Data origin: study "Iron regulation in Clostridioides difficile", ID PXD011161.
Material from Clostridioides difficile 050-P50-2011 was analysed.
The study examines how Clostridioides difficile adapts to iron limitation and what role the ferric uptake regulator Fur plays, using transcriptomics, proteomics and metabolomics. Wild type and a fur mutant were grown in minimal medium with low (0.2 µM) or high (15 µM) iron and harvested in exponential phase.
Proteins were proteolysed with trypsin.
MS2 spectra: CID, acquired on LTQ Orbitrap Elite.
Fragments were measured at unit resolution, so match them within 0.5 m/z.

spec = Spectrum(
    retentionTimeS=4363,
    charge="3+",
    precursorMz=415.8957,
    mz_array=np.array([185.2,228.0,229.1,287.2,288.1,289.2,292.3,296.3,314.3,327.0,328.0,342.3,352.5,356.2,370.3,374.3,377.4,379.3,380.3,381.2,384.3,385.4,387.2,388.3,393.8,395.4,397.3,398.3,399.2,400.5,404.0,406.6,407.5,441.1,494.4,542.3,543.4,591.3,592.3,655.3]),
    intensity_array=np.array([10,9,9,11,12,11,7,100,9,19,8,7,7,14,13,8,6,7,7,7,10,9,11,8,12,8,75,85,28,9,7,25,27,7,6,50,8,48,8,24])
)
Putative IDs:
1) LELADIPEAFK, 0.90
Modified residues: none; Molecular formula: C58H92N12O18; Calculated mass: 1244.6653 Da; Explained intensity: 35%; Backbone bonds with an ion: 4 of 10; Protein: Ion-translocating oxidoreductase complex subunit A (rsxA, A0A031WIA2); Location: 156-166; Taxon: Clostridioides difficile; Neutral mass: 1244.665 Da; Residues whose order the peaks leave open: L1-L3, A4-D5, E8-K11
Marked peaks: 296.3 y5++, 542.3 b5, 591.3 y5, 655.3 b6, 356.2 b3, 592.3 y5 M+1, 543.4 b5 M+1, 494.4 y4